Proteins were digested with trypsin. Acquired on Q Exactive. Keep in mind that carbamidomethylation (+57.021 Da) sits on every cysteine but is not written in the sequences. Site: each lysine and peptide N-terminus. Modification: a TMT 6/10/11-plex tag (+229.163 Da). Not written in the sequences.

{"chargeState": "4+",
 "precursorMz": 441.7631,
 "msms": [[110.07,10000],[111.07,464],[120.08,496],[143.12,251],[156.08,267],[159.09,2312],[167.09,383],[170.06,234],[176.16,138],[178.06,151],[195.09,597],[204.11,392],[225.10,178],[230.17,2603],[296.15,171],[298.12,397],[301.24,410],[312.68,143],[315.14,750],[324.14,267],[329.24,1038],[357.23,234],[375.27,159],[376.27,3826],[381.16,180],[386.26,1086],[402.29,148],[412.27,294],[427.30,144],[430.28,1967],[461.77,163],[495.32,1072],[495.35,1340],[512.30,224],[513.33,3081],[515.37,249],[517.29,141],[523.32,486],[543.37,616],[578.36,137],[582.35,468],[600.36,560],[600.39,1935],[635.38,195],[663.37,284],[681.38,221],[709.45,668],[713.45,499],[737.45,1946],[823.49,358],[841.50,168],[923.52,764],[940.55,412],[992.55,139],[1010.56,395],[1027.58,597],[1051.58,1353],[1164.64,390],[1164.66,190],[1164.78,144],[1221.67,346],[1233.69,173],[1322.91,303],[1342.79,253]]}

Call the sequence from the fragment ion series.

The precursor at m/z 441.7631, charge 4+, has a neutral mass of 1763.023 Da.

The y ions, taken from the C-terminus, build up from water plus a proton (19.018):
y1 376.27: +357.25 = K(+229.16)
y2 513.33: +137.06 = H
y3 600.36: +87.03 = S
y4 713.45: +113.09 = L/I
y5 841.50: +128.05 = Q
y6 1027.58: +186.08 = W
y7 1164.64: +137.06 = H
y8 1221.67: +57.03 = G
The gap from the last y ion to the whole peptide (MH+) is 542.36, which corresponds to unidentified residues

b series from the N-terminal end, starting value H+ (1.007):
b1 329.24: +328.23 = V with the terminal +229.16
b2 430.28: +101.04 = T
b3 543.37: +113.09 = L/I
b4 600.39: +57.02 = G
b5 737.45: +137.06 = H
b6 923.52: +186.07 = W
b7 1051.58: +128.06 = Q

Match: VTIGHWQISHK, calculated mass 1763.025 Da. Caveat: nothing in these steps tells L from I.

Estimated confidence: 99%
Peaks accounted for:
376.27 → y1
513.33 → y2
600.36 → y3
713.45 → y4
357.23 → y4^2+
841.50 → y5
1027.58 → y6
1164.64 → y7
1221.67 → y8
329.24 → b1
430.28 → b2
543.37 → b3
600.39 → b4
737.45 → b5
923.52 → b6
1051.58 → b7
495.32 → y2-18
582.35 → y3-18
823.49 → y5-18
1010.56 → y6-17
412.27 → b2-18
517.29 → b7-18^2+
1233.69 → b9-18
301.24 → a1
402.29 → a2
515.37 → a3
709.45 → a5
167.09 → GH-28 internal
195.09 → GH internal
225.10 → SH internal
296.15 → HW-28 internal
315.14 → WQ internal
324.14 → HW internal
381.16 → GHW internal
110.07 → imm. H
159.09 → imm. W
230.17 → intact tag
111.07 → imm. H isotope